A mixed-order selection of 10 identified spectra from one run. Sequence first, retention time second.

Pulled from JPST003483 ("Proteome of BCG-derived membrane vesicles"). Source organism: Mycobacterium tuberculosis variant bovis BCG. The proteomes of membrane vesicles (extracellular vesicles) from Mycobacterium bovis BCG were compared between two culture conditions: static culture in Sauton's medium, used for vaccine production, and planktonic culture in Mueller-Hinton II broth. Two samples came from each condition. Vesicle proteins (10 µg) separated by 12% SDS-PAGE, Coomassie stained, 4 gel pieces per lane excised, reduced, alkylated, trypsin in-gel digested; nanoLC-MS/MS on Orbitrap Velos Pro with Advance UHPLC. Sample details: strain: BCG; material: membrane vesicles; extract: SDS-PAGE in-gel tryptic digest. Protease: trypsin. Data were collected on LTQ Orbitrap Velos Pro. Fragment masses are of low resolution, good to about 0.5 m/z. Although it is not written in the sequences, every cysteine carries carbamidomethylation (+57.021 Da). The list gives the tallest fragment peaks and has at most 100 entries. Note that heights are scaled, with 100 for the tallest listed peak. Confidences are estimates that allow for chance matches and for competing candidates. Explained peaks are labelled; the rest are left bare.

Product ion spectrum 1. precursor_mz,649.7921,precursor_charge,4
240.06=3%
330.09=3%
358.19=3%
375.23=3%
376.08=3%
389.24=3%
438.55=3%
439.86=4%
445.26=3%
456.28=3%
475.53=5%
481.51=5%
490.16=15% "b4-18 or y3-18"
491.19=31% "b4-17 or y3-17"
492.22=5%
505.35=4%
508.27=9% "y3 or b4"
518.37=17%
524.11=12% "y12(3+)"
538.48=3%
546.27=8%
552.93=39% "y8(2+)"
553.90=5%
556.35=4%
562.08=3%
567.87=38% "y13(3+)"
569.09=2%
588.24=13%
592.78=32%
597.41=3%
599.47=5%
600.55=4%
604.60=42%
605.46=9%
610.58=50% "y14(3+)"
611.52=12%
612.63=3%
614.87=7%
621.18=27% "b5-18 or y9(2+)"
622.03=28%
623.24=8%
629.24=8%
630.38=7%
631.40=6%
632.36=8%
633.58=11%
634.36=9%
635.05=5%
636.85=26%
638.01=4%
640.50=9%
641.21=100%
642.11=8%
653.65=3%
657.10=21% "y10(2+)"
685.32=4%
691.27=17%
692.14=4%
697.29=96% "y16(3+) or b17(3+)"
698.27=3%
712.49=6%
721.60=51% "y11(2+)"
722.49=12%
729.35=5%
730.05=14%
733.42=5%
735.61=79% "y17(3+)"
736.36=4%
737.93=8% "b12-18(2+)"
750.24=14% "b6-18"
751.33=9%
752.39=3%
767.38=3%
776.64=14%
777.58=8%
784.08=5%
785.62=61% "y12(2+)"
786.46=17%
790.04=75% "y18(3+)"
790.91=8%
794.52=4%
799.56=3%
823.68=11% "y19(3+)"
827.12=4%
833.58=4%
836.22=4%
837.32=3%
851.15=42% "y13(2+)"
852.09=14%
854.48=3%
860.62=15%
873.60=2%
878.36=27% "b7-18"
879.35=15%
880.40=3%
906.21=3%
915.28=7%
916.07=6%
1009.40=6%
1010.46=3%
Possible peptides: {"QTYDMEQMQEAHPLRDDFWR": 0.99}
Retention time: 32.3 min

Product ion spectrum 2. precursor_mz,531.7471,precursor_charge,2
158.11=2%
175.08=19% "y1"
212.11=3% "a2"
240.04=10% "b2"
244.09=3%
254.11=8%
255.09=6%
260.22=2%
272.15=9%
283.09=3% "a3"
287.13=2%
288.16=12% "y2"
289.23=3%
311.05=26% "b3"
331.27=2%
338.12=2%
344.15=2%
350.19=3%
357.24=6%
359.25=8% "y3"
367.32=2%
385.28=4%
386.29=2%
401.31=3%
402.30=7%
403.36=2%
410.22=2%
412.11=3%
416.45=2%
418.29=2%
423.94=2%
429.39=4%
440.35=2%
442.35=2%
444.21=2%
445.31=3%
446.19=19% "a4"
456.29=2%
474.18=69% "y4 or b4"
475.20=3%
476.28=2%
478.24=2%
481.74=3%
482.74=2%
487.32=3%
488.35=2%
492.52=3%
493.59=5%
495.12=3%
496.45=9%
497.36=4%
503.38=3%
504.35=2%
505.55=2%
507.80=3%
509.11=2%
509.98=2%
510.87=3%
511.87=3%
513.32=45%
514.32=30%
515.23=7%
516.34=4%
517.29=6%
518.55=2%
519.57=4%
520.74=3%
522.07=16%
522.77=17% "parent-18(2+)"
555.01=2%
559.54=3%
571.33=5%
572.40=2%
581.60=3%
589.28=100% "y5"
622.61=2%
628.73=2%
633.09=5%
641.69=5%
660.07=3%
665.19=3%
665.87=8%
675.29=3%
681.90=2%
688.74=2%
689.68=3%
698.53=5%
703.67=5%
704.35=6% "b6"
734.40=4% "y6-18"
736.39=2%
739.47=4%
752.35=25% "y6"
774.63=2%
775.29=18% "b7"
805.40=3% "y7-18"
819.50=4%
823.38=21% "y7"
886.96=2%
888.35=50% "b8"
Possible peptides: {"(pyro)-QQAYDDAIR": 0.99}
Retention time: 26.5 min

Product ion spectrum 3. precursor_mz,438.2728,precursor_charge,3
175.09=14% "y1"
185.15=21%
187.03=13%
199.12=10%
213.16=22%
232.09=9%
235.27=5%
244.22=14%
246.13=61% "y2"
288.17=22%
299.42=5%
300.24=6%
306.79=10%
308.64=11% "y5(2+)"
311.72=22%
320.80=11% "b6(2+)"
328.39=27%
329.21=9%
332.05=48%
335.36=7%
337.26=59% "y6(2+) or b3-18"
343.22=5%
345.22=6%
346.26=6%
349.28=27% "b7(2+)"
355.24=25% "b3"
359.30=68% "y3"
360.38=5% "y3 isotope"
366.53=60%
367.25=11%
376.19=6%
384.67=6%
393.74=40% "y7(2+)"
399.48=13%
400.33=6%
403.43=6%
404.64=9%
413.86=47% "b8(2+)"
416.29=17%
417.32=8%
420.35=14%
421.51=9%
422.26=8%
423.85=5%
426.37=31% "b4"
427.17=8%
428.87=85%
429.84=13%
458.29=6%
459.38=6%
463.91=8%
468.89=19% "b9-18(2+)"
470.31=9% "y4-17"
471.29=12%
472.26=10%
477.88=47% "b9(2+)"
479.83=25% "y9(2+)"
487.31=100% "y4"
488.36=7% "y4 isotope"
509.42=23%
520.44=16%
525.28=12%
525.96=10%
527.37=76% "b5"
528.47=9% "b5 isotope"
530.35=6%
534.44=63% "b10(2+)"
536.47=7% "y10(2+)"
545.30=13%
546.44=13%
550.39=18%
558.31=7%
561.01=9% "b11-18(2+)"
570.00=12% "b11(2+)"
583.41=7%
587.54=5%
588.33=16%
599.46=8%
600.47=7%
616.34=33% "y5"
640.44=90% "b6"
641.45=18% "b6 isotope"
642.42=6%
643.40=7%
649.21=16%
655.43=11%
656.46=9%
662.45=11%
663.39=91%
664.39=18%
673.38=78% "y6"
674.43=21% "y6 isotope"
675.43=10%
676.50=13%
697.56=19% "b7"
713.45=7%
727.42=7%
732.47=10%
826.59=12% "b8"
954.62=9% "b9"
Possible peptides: {"KLIATIGEQLAR": 0.99}
Retention time: 28.8 min

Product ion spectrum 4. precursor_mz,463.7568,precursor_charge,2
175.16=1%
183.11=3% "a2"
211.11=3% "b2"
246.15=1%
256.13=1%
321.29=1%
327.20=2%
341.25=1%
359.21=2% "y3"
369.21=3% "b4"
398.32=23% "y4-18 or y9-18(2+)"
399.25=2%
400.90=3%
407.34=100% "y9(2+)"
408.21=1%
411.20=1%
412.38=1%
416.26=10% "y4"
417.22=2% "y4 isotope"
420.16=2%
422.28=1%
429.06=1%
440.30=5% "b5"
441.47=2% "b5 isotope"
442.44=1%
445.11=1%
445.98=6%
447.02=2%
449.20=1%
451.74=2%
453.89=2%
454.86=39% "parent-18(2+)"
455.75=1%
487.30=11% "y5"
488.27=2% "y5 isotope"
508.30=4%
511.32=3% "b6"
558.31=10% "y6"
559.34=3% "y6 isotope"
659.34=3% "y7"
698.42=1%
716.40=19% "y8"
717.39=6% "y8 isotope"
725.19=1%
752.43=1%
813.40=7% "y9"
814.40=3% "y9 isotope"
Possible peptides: {"IPGTAAGPSR": 0.99}
Retention time: 19.1 min

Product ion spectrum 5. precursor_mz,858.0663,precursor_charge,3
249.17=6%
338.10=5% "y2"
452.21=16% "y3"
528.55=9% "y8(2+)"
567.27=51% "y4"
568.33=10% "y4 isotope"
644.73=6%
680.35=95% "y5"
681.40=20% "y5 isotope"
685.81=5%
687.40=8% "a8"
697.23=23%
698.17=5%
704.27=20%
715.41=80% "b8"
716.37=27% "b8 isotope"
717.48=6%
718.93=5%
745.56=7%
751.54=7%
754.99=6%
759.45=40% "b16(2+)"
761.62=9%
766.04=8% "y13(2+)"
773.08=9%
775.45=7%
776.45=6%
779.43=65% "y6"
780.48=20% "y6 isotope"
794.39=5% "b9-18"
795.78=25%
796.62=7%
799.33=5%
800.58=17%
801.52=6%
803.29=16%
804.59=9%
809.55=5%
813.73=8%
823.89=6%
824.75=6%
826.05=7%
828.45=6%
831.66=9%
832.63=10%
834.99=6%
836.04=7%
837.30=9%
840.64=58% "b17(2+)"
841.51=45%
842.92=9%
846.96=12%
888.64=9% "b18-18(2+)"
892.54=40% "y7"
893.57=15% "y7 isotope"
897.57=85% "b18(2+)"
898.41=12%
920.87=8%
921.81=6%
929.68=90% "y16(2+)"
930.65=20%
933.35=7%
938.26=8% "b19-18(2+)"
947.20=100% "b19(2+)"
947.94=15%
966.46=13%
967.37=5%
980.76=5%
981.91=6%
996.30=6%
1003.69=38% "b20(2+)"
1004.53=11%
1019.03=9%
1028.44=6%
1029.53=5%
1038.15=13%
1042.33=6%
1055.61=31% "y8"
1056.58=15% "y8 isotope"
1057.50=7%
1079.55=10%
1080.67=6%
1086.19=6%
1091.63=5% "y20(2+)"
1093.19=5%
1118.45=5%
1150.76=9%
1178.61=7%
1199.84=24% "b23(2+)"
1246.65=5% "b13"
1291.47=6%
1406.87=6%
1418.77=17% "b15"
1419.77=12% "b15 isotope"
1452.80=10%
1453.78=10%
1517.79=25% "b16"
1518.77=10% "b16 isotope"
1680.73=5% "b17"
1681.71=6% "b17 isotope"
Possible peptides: {"FGGEAGPVPDDGFGDVYLVIDNYR": 0.99}
Retention time: 41.1 min

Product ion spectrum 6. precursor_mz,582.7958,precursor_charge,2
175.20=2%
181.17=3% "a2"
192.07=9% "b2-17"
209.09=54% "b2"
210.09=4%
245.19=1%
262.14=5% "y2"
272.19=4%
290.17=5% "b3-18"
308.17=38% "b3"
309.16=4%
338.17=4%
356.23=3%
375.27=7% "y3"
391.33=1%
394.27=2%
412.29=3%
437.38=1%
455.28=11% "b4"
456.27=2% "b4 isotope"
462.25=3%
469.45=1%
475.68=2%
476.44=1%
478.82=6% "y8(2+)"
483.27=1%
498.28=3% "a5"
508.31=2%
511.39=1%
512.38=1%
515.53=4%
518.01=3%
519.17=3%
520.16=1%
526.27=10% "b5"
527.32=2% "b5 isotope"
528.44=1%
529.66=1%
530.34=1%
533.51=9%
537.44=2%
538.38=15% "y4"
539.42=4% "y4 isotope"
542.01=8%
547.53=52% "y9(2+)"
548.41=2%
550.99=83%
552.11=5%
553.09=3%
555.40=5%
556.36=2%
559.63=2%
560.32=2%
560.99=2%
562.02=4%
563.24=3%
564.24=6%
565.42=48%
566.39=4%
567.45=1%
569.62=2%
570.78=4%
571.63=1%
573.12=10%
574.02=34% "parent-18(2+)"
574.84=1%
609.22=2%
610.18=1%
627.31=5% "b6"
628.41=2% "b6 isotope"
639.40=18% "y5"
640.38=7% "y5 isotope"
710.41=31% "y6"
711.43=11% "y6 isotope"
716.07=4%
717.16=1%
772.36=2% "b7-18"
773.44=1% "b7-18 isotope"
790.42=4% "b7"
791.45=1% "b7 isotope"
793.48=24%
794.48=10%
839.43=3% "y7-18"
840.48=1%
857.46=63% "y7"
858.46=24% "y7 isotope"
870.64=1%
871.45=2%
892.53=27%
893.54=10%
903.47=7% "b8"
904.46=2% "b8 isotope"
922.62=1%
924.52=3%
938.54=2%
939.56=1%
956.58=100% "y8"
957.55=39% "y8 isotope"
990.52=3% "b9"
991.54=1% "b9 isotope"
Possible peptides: {"AHVM(ox)ATYLSR": 0.99}
Retention time: 21.8 min

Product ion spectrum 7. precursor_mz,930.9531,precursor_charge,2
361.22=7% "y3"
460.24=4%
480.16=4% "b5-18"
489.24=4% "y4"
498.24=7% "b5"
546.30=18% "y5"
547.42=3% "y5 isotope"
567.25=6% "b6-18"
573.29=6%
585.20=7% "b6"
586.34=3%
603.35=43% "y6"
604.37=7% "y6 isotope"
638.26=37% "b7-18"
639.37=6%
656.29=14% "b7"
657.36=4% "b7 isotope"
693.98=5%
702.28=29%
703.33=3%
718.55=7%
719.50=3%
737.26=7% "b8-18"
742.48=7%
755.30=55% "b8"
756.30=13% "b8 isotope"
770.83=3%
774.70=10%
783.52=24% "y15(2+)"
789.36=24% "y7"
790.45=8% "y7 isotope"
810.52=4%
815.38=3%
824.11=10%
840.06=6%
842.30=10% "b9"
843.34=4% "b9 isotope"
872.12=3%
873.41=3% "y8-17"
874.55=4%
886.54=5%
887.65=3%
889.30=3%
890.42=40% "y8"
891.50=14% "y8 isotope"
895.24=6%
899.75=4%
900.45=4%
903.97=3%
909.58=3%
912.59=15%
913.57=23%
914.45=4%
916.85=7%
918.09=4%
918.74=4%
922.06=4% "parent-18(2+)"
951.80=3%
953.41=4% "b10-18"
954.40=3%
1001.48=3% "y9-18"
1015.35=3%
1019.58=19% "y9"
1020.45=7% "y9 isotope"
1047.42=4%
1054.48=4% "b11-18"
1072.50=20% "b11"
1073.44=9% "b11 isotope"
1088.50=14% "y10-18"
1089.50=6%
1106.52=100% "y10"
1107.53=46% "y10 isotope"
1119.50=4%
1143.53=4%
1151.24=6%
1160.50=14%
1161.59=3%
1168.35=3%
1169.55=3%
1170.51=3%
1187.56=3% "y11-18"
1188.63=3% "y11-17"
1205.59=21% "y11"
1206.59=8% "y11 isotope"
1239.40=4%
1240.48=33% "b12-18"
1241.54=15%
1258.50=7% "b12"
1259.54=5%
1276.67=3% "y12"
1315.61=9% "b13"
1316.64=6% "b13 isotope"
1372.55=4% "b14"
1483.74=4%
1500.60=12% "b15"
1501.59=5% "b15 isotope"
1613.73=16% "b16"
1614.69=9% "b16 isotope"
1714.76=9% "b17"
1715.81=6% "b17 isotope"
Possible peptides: {"(pyro)-QAISDSAVSETWGGQITK": 0.99}
Retention time: 33.6 min

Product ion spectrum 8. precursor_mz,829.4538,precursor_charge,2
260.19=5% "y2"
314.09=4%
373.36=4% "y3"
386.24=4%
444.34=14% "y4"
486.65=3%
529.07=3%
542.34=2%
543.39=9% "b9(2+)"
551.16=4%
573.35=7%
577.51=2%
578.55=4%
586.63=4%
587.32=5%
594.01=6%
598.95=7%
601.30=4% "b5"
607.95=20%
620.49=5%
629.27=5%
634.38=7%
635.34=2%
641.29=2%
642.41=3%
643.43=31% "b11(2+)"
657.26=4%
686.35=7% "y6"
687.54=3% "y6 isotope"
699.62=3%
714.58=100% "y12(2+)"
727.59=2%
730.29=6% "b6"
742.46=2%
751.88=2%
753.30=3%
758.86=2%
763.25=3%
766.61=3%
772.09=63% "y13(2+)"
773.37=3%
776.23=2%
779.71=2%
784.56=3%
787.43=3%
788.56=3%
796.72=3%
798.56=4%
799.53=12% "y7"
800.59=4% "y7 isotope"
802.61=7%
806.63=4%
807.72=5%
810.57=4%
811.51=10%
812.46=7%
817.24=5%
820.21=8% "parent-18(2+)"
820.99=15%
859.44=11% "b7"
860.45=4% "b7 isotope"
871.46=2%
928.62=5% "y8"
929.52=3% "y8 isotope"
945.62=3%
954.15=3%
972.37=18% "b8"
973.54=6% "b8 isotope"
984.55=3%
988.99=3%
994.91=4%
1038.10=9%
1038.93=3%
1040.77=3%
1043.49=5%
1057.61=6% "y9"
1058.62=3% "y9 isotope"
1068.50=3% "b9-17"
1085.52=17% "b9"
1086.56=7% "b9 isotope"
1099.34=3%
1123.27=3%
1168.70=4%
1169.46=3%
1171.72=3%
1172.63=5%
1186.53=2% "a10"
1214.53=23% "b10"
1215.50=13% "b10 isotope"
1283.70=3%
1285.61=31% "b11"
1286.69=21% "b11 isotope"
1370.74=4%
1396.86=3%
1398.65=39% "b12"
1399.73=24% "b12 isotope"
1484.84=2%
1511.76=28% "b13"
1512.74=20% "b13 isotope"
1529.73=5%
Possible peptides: {"DDLTREELLEALLK": 0.99}
Retention time: 37.8 min

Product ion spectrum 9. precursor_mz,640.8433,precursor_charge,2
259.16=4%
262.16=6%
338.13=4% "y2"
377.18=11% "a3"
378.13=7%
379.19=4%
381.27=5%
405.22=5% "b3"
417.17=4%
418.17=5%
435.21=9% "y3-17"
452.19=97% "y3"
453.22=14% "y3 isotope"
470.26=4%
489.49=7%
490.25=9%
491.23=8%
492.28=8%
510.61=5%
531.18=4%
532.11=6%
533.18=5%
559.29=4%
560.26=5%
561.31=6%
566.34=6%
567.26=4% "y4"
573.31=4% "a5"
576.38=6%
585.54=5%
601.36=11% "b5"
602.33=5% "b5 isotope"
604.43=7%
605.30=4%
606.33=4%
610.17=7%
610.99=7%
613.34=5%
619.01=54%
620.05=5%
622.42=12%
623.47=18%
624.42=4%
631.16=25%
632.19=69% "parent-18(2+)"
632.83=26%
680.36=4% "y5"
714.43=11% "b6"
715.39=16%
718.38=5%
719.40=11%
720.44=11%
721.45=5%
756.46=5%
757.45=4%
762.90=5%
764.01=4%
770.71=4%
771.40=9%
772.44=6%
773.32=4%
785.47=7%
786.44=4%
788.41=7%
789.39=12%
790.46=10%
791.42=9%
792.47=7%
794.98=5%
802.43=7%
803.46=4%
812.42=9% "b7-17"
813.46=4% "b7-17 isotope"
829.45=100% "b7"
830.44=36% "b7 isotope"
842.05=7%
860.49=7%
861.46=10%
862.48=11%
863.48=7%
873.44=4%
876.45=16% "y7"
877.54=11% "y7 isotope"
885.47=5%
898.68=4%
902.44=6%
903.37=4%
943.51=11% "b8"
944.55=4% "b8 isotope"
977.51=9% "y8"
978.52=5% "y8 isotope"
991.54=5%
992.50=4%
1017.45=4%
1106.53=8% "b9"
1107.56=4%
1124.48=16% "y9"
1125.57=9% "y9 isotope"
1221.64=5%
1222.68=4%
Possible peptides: {"RFTPVIDNYR": 0.99}
Retention time: 26.9 min

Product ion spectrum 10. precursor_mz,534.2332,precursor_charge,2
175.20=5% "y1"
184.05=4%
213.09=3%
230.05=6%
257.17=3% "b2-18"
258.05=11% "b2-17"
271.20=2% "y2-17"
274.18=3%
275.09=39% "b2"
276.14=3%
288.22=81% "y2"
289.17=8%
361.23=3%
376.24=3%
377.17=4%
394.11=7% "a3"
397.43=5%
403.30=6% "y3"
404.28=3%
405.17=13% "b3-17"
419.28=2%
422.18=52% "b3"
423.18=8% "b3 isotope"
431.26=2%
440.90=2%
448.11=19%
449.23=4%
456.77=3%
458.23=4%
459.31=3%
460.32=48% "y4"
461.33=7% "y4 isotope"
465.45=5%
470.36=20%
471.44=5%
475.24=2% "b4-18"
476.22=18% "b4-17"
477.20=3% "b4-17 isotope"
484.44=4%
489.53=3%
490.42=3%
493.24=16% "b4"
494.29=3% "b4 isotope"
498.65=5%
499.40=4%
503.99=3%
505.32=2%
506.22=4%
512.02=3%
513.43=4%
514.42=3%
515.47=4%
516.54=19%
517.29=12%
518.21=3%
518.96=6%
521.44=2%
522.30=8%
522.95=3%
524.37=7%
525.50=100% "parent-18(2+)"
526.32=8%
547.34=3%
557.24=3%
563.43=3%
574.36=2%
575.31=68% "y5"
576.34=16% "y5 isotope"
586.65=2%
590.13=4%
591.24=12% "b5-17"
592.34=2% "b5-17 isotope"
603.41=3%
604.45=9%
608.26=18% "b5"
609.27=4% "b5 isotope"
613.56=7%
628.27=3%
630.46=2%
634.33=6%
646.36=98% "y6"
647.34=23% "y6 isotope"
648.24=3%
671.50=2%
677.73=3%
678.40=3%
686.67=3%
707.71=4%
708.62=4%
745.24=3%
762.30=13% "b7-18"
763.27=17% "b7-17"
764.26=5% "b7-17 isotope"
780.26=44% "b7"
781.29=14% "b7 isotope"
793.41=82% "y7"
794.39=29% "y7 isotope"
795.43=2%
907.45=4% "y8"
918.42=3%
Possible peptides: {"CNFADGDLR": 0.99}
Retention time: 25.7 min